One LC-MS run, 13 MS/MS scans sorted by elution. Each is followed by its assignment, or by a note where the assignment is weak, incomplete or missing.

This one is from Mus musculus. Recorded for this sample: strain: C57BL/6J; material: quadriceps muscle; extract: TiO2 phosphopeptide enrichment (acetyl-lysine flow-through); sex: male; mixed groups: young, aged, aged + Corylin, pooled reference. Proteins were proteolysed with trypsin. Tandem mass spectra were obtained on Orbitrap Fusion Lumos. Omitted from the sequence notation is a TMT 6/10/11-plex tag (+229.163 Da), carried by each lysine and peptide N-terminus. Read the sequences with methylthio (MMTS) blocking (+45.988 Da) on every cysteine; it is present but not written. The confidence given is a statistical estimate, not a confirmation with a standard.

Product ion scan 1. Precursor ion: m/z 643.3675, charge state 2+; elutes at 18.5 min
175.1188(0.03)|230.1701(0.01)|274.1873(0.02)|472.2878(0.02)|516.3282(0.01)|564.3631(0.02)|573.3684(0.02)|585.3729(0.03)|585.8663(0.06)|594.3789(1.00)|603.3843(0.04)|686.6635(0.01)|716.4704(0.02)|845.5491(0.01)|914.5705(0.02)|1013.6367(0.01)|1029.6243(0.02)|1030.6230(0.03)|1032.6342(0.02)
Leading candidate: unassigned

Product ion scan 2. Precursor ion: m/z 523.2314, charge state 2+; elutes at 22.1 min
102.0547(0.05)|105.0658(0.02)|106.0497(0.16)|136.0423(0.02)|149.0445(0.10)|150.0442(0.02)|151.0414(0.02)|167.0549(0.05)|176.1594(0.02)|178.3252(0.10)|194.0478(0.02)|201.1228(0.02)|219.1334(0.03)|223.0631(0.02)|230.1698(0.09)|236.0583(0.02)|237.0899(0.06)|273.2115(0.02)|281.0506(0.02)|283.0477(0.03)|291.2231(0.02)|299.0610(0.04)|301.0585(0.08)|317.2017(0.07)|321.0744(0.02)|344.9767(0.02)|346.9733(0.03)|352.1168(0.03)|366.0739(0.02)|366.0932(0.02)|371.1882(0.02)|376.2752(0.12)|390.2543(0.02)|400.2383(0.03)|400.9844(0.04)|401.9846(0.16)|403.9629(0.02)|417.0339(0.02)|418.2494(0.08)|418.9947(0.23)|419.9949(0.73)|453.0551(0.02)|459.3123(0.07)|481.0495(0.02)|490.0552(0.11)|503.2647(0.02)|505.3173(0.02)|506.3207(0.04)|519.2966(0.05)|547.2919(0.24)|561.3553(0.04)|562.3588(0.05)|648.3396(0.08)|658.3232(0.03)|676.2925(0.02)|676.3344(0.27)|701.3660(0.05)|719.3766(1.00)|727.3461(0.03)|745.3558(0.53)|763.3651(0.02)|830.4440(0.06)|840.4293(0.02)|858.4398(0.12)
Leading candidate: none found

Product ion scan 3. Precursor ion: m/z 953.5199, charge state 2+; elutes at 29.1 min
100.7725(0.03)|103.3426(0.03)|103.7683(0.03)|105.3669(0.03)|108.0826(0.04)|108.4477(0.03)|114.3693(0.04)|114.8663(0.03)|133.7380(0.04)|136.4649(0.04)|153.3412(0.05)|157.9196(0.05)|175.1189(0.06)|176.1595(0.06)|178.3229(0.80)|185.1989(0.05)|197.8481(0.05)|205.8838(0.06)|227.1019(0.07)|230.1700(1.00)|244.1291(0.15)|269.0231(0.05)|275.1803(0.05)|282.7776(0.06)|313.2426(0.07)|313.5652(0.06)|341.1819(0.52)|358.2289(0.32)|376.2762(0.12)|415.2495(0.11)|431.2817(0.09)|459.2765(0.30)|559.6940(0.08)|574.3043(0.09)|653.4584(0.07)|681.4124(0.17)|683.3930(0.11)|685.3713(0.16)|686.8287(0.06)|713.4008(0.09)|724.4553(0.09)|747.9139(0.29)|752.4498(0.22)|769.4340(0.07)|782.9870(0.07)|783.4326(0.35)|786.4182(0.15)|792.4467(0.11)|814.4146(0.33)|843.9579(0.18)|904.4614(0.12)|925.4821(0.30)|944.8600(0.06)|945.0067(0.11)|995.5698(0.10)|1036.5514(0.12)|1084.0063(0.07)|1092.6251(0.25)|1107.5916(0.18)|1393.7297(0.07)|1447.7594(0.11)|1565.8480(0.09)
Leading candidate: no confident match

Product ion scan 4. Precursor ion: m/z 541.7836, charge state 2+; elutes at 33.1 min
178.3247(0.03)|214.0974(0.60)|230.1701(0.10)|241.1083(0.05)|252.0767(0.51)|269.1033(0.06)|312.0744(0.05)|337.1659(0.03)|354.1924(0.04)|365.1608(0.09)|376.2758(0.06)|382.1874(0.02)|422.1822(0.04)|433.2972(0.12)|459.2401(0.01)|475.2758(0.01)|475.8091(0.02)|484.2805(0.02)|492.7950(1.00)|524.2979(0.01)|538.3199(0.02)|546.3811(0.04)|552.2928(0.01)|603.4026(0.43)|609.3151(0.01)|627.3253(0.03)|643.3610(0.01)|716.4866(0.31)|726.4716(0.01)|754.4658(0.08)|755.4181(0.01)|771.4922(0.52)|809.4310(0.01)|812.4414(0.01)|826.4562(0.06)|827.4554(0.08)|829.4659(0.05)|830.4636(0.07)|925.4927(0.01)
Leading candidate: no peptide assigned

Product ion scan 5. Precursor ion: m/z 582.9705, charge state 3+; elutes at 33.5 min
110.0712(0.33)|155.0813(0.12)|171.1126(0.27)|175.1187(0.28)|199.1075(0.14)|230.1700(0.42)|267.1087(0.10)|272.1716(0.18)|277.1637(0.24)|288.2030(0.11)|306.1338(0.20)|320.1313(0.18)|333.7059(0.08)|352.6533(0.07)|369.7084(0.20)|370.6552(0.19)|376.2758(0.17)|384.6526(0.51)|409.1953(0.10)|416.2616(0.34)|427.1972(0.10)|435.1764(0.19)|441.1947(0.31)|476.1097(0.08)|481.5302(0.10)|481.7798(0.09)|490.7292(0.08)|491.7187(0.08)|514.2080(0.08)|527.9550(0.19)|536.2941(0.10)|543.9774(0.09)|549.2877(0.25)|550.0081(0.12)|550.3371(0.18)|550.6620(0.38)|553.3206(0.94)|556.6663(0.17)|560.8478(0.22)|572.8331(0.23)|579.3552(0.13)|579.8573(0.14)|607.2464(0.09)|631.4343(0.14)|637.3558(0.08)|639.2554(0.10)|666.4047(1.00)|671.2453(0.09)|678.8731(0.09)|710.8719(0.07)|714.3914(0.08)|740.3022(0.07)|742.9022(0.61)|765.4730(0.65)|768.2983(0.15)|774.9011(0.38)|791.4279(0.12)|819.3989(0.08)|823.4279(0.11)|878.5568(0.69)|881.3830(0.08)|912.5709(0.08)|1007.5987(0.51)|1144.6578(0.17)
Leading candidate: no confident match

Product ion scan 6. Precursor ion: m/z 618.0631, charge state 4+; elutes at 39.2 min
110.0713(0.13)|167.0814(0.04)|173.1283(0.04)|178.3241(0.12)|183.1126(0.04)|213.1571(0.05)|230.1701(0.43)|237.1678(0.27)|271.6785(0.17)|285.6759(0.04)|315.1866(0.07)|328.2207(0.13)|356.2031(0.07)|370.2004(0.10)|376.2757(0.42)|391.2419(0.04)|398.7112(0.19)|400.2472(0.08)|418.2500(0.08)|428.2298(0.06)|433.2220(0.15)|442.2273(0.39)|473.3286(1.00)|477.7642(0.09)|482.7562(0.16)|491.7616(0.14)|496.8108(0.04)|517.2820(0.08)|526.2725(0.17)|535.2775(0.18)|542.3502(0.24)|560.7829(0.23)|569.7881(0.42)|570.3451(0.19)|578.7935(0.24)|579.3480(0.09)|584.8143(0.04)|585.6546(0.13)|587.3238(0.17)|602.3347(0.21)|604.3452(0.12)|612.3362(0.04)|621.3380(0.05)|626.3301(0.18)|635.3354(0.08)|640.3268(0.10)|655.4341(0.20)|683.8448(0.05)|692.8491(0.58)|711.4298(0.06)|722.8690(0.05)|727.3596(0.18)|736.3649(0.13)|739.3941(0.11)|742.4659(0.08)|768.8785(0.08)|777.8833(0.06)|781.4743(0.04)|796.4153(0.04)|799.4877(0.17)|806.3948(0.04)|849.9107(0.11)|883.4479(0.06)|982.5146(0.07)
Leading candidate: no confident match

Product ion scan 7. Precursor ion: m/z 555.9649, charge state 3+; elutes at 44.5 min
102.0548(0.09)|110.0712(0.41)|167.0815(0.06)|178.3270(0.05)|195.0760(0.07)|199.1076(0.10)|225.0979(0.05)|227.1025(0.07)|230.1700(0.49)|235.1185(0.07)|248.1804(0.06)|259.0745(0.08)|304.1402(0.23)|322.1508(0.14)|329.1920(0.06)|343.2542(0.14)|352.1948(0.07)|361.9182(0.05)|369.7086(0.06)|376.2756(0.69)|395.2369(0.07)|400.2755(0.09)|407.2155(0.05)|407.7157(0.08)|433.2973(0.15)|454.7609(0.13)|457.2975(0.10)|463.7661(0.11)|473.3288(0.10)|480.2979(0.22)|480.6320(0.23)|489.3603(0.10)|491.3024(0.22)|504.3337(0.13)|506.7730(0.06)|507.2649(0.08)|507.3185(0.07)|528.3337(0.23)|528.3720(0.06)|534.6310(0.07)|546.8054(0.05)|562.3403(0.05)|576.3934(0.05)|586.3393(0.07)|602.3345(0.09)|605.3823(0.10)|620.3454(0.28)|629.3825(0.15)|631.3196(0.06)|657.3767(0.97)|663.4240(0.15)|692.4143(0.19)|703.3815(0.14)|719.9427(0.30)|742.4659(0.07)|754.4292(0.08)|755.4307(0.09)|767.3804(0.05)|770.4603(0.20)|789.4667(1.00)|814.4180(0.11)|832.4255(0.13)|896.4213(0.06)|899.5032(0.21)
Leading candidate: not identified

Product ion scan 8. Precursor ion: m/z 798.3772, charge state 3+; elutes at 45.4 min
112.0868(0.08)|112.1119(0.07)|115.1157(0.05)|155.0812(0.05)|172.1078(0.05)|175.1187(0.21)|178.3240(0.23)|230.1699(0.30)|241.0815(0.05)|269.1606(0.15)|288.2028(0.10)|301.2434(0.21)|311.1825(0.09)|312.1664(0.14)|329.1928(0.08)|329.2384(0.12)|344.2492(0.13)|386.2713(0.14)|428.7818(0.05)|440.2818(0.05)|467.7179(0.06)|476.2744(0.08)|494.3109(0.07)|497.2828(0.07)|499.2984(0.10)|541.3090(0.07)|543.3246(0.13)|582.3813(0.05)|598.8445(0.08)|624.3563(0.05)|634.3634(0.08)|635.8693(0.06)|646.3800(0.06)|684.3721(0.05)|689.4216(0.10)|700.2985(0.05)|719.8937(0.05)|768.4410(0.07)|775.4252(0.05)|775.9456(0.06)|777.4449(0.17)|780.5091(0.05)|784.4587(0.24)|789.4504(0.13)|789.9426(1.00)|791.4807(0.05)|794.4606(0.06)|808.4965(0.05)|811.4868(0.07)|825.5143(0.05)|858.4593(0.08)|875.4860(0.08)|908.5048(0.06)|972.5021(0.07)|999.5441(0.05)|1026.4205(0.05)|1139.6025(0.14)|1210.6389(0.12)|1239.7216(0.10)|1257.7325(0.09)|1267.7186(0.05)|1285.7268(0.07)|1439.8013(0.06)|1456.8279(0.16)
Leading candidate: unknown

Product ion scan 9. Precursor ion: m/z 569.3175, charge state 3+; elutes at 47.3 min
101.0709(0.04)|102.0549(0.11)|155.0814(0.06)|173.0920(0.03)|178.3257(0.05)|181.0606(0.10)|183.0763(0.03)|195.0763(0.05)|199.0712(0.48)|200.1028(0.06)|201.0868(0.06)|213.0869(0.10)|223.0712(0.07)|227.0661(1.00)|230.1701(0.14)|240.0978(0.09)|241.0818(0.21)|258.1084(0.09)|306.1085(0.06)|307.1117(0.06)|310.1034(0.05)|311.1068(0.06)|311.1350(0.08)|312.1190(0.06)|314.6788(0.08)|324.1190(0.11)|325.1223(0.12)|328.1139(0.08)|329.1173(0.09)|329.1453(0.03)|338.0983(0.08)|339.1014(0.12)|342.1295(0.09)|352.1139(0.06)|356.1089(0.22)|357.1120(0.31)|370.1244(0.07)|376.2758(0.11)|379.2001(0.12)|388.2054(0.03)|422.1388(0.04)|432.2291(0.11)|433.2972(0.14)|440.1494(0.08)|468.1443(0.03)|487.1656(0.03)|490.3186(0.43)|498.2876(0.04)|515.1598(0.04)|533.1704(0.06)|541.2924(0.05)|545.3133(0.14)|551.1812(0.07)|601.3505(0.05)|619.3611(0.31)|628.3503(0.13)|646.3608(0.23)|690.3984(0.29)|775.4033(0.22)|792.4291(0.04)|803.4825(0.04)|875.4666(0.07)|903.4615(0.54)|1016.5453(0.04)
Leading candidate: not identified

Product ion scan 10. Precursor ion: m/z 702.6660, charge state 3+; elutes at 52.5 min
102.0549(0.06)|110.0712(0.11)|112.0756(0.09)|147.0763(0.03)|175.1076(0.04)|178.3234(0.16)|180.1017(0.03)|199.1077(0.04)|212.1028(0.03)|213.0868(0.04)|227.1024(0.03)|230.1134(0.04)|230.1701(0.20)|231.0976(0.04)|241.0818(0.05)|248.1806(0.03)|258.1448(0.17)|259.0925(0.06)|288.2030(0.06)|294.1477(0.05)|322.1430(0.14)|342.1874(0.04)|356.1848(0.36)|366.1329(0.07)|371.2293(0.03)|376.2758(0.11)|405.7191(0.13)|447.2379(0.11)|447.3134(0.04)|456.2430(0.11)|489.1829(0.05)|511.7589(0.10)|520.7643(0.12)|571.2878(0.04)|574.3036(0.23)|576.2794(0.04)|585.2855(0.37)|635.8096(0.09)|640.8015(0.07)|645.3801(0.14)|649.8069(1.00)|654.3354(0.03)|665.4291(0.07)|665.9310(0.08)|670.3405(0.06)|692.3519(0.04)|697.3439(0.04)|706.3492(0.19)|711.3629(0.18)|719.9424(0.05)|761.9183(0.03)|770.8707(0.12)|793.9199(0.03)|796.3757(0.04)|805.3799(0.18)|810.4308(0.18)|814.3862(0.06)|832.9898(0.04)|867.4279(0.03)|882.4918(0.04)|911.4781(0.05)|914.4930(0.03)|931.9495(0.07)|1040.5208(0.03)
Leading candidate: unknown

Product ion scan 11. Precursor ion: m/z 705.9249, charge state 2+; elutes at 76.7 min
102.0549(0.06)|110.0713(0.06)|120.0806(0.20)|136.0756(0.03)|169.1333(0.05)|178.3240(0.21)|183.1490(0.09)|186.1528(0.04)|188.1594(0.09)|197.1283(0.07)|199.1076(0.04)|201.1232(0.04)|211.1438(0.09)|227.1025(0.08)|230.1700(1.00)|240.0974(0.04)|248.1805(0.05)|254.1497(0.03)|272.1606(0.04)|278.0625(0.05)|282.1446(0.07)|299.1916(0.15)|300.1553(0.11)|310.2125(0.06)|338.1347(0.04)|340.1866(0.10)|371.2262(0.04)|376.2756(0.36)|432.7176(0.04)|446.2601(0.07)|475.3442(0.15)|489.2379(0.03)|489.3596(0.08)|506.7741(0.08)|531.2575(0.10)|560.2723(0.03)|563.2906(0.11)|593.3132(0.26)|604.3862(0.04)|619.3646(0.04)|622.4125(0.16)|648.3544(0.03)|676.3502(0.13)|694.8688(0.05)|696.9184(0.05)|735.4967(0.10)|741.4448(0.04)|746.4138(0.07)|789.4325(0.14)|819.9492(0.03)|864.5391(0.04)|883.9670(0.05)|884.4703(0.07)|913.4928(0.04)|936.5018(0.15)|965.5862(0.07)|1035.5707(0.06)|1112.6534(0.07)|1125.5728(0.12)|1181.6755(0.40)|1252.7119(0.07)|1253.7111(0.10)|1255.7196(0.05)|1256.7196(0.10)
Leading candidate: ISMDIFVK
Confidence: 60%
Runners-up: anything else (40%)
What each peak is: 120.0806 (immonium F), 230.1700 (whole tag), 376.2756 (y_1), 475.3442 (y_2), 622.4125 (y_3), 648.3544 (a_4), 676.3502 (b_4), 696.9184 (parent-H2O++), 735.4967 (y_4), 789.4325 (b_5), 936.5018 (b_6), 1035.5707 (b_7)

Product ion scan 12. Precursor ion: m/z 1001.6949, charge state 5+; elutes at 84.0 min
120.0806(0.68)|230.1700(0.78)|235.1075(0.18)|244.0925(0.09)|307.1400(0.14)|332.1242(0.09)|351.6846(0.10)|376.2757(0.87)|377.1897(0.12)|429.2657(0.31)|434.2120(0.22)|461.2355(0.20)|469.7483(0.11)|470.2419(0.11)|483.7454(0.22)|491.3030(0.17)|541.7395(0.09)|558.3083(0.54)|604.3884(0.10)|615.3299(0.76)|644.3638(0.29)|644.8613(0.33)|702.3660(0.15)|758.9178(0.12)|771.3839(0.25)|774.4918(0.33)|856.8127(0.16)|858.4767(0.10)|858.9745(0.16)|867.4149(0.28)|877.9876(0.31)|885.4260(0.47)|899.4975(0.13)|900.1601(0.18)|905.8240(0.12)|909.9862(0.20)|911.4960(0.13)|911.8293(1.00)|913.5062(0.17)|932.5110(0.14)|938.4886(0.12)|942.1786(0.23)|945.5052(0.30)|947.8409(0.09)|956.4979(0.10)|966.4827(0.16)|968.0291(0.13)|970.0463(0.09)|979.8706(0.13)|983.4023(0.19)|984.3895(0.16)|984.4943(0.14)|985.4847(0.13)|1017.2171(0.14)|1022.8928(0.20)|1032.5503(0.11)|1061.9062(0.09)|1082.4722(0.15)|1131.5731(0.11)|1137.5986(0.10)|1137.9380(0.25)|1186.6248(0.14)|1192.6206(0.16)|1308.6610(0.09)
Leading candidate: unknown

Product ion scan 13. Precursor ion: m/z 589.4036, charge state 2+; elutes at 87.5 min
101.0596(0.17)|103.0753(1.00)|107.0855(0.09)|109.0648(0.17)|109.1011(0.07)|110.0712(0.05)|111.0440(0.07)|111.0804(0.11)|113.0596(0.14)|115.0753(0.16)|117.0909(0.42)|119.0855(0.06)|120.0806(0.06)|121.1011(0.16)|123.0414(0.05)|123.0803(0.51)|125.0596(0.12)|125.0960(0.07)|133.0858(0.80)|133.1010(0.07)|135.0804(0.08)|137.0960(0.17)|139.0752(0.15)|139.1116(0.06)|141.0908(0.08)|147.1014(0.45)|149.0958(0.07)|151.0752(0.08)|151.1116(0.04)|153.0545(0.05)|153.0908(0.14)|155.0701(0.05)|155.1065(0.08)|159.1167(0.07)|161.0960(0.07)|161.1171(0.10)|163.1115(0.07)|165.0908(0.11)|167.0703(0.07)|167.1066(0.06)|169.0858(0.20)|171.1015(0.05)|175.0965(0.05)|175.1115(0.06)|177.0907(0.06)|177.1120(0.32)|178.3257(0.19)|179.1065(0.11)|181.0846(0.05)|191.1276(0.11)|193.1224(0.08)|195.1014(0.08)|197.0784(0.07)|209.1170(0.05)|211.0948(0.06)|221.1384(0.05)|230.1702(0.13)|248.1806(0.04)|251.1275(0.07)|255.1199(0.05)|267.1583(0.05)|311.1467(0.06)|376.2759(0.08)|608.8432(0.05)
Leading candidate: unidentified